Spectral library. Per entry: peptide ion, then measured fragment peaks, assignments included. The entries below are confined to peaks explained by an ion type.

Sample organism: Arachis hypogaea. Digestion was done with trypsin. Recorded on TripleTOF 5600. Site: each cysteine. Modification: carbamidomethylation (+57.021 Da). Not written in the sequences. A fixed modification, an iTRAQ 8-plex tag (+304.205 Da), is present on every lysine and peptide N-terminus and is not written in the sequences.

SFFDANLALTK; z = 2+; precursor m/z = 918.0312
392.239 ... 57 (b1)
451.316 ... 100 (y1)
521.293 ... 33 (b2-H2O)
539.304 ... 39 (b2)
552.367 ... 52 (y2)
665.453 ... 29 (y3)
686.385 ... 42 (b3)
801.393 ... 96 (b4)
909.513 ... 35 (p-NH3++)
963.610 ... 41 (y6)
986.503 ... 33 (b6)
1099.571 ... 67 (b7)
1149.670 ... 24 (y8)
1283.688 ... 33 (b9)
1296.724 ... 24 (y9)
Est. probability: 0.99